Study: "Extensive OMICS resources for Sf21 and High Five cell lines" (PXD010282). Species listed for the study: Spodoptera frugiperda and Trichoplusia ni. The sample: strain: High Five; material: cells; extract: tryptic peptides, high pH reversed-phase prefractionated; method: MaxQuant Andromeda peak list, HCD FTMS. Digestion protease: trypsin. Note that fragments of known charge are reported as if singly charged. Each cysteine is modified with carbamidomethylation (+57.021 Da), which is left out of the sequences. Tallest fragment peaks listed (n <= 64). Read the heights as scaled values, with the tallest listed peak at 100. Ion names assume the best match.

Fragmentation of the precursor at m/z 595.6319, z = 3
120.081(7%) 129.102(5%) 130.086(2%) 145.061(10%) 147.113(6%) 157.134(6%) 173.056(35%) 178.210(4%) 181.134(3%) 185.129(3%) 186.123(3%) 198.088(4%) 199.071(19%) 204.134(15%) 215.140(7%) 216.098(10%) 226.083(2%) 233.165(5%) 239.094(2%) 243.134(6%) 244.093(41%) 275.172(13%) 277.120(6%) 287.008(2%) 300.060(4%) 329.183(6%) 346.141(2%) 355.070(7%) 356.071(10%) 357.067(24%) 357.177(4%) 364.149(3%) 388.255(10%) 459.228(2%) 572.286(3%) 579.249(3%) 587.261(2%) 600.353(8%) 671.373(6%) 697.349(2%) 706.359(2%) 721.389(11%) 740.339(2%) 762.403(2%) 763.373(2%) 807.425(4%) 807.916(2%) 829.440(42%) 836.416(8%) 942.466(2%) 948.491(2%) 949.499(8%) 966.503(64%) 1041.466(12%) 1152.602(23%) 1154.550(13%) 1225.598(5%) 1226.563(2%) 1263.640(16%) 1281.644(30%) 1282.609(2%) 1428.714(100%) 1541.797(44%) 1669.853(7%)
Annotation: 147.11 [y1], 204.13 [y2], 275.17 [y3], 388.26 [y4], 671.37 [y7], 829.44 [y9], 966.50 [y10], 1152.60 [y12], 1281.64 [y13], 1428.71 [y14], 1541.80 [y15], 1669.85 [y17], 173.06 [b2], 244.09 [b3], 357.18 [b4], 1282.61 [b13], 129.10 [y1-H2O], 130.09 [y1-NH3], 186.12 [y2-H2O], 948.49 [y10-H2O], 1263.64 [y13-H2O], 762.40 [y15-H2O²⁺], 226.08 [b3-H2O], 145.06 [a2], 216.10 [a3], 329.18 [a4], 157.13 [int(AL-CO)], 185.13 [int(AL)], 277.12 [int(FE)], 346.14 [int(FES-H2O)], 364.15 [int(FES)], 120.08 [immonium F]
What it could be:
#1 N(+0.98)GALFESVHGTAPDIAGK - 0.95
Chemical formula: C78H121N21O27 | Calculated mass: 1783.8741 Da | Precursor error: -0.1 ppm | Intensity explained: 74% | Bonds covered: 14 of 17 | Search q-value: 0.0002 | Measured neutral mass: 1783.874 Da